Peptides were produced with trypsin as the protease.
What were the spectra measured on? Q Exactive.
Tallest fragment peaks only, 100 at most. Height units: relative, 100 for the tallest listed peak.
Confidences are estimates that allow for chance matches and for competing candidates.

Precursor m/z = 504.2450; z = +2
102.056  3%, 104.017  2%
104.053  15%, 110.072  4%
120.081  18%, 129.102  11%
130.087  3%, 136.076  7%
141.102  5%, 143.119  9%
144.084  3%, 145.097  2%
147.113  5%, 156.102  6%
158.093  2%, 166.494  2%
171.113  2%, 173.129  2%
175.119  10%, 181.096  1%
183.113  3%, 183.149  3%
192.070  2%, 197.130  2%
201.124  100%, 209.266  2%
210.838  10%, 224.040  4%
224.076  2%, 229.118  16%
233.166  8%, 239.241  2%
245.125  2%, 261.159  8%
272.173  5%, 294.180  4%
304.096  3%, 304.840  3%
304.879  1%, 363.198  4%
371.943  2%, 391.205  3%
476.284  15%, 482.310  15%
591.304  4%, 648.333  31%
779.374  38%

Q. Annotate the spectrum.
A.
- imm. M, 104.053
- y1-NH3, 158.093
- y1, 175.119
- a2, 201.124
- b2, 229.118
- y2-NH3, 245.125
- MGD internal, 304.096
- y3, 363.198
- y4, 476.284
- y6, 648.333
- y7, 779.374

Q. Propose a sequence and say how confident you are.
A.
1) DIMGDITSR | 99%

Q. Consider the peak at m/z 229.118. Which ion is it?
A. m/z 229.118 is labelled b2, which refers to the first 2 residues (DI), charge 1+.

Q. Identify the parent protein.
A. Elongation factor G (fusA, P80868), residues 617 to 625.